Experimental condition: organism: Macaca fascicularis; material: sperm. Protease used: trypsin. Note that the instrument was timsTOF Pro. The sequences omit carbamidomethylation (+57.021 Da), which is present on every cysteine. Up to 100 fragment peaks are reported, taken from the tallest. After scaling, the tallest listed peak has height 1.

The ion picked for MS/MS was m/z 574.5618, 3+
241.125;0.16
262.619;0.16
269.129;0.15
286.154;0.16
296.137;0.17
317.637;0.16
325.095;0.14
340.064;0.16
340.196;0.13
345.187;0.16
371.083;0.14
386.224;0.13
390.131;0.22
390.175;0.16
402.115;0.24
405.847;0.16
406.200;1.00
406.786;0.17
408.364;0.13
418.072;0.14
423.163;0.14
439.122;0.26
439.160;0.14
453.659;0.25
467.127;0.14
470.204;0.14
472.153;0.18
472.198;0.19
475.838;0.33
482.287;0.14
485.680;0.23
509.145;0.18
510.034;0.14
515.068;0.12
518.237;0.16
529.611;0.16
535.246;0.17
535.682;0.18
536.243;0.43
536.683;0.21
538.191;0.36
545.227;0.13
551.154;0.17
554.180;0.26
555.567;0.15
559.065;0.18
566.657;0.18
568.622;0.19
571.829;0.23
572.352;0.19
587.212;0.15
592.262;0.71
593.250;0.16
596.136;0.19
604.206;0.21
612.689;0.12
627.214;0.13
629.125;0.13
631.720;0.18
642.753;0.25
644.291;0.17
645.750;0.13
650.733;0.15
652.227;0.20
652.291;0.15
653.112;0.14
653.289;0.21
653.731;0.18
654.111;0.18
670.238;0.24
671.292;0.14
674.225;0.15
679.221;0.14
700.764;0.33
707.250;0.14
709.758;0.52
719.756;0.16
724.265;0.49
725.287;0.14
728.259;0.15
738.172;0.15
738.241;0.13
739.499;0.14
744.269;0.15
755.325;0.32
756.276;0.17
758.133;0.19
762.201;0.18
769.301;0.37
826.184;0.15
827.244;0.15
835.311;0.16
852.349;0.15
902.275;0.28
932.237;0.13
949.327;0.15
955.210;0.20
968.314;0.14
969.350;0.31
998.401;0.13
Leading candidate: none found
Observed mass: 1720.664 Da